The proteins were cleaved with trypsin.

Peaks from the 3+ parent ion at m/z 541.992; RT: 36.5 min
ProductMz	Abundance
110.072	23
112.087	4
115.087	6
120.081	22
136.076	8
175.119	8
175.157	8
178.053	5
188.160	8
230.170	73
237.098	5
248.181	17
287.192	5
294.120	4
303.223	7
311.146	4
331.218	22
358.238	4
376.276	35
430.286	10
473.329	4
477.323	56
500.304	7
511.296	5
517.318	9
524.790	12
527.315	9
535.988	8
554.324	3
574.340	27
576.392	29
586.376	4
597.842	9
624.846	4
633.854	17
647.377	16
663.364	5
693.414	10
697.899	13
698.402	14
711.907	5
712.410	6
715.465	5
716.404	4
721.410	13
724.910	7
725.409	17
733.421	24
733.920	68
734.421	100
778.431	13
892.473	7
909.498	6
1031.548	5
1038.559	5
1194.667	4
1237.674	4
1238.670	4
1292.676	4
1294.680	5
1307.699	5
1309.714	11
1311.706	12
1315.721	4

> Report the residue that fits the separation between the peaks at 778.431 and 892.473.
Gap of 114.042 observed, consistent with residue mass 114.043 for asparagine (N).

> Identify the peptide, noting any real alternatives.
{"[TMT6plex]-TVSGFGNRVTK[TMT6plex]": "near certain"}

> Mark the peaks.
y1 376.28
y2 477.32
y3 576.39
y8²⁺ 554.32
y9²⁺ 597.84
y10²⁺ 647.38
b1 331.22
b2 430.29
b3 517.32
b4 574.34
b5 721.41
b6 778.43
b7 892.47
b8²⁺ 524.79
b10²⁺ 624.85
y4-NH3 715.47
y4-NH3²⁺ 358.24
b8-NH3 1031.55
a1 303.22
a5 693.41
precursor-H2O³⁺ 535.99
Imm-R-NH3 112.09
Imm-F 120.08
intact tag 230.17